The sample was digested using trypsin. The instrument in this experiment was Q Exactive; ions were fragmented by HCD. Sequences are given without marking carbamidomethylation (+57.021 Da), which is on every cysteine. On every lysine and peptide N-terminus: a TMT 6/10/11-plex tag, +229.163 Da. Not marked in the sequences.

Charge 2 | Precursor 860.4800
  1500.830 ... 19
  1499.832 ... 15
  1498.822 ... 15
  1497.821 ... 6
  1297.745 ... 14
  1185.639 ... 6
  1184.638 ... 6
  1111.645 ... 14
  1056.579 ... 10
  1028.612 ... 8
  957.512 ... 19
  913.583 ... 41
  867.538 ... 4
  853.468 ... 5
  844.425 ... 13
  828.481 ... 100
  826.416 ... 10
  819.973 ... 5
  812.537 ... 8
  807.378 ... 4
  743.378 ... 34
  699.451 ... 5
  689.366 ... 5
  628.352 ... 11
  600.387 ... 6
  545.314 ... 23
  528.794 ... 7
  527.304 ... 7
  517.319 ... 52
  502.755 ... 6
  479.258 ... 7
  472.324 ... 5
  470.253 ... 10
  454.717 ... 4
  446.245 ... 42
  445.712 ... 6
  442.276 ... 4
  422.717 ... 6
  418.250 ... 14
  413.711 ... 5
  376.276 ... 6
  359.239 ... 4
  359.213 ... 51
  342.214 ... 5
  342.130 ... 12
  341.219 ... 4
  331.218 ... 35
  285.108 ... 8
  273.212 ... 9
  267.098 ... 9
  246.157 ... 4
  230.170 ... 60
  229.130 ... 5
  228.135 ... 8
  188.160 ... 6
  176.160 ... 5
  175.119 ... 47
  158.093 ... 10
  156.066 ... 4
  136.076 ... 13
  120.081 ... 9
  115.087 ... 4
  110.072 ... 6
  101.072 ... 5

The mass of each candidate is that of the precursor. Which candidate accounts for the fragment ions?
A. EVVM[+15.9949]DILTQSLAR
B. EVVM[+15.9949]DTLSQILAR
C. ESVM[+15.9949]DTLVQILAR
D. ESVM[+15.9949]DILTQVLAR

The answer is C, ESVM[+15.9949]DTLVQILAR.

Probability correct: 99%
Matched peaks: Q immonium at 101.072 | y1-NH3 at 158.093 | y1 at 175.119 | internal-VQ at 228.135 | y2-NH3 at 229.130 | cleaved tag at 230.170 | y2 at 246.157 | a1 at 331.218 | internal-LVQ at 341.219 | y3-NH3 at 342.214 | b1 at 359.213 | y3 at 359.239 | a2 at 418.250 | b2 at 446.245 | y4 at 472.324 | a3 at 517.319 | b3-H2O at 527.304 | b3 at 545.314 | y5 at 600.387 | b4-CH4SO at 628.352 | y6 at 699.451 | b5-CH4SO at 743.378 | b5 at 807.378 | y7 at 812.537 | precursor-CH4SO++ at 828.481 | b6-CH4SO at 844.425 | y8 at 913.583 | b7-CH4SO at 957.512 | y9 at 1028.612 | b8-CH4SO at 1056.579 | y10-CH4SO at 1111.645 | b9-CH4SO at 1184.638 | b9-CH4SO isotope at 1185.639 | y12-CH4SO at 1297.745